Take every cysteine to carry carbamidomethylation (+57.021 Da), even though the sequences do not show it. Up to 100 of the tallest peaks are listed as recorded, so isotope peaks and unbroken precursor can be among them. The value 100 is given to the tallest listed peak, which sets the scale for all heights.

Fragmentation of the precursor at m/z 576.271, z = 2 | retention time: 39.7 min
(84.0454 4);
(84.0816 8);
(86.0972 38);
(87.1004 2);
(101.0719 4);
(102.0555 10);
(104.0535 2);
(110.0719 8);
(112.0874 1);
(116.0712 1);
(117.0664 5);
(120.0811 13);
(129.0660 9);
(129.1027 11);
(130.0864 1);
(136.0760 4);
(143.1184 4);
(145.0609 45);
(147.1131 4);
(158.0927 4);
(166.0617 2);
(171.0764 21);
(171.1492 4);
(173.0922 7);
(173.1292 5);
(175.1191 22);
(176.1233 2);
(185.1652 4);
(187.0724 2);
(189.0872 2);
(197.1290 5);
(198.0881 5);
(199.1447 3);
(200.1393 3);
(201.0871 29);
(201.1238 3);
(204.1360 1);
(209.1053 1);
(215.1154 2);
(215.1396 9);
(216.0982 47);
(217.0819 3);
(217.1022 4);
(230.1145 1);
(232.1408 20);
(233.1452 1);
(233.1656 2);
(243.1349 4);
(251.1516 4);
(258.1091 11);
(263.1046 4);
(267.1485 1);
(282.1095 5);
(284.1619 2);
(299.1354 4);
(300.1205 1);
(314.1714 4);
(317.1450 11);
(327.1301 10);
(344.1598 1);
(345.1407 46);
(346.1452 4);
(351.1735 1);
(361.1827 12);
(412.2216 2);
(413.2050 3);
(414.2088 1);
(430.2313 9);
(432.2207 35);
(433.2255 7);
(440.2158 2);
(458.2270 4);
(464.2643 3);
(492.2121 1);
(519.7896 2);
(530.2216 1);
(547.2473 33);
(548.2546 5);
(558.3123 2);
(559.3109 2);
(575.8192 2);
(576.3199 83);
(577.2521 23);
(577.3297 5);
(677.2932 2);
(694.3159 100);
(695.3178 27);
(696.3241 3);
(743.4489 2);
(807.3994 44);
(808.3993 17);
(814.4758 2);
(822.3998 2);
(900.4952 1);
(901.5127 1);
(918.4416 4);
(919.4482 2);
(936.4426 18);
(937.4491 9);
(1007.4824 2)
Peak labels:
y1 +R	175.1191
y2 +G	232.1408
y3 +E	361.1827
y4 +A	432.2207
y5 +D	547.2473
y6 +F	694.3159
y7 +I	807.3994
y8 +E	936.4426
y9 +A	1007.4824
b2 +SG	145.0609
b3 +A	216.0982
b4 +E	345.1407
b5 +I	458.2270
y1-NH3	158.0927
y2-NH3	215.1154
y3-NH3	344.1598
y4-H2O	414.2088
y5-NH3	530.2216
y6-NH3	677.2932
b3-H2O	198.0881
b4-H2O	327.1301
b5-H2O	440.2158
a2	117.0664
a4	317.1450
a5	430.2313
internal GA-CO	101.0719
internal GA	129.0660
internal AE-CO	173.0922
internal DA	187.0724
internal AE	201.0871
internal EI-CO	215.1396
internal EI	243.1349
internal GAE	258.1091
internal FD	263.1046
internal AEI	314.1714
imm. E-H2O	84.0454
imm. L/I	86.0972
imm. E	102.0555
imm. R-NH3	112.0874
imm. F	120.0811
imm. L/I M+1	87.1004
y1 M+1	176.1233
b3 M+1	217.1022
y2 M+1	233.1452
b4 M+1	346.1452
y4 M+1	433.2255
y5 M+1	548.2546
y6 M+1	695.3178
y6 M+2	696.3241
y7 M+1	808.3993
y8 M+1	937.4491
Possible sequences:
  SGAEIFDAEGR - good
Elemental formula: C48H74N14O19
Cleavages seen: 9 of 10

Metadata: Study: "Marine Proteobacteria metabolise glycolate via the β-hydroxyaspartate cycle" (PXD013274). Sample origin: Paracoccus denitrificans PD1222. Recorded for this sample: strain: PD1222; material: cells; time: mid-exponential phase; extract: SDS lysate, tryptic peptides (SP3). Cleaved with trypsin. Mass spectrometer: Q Exactive.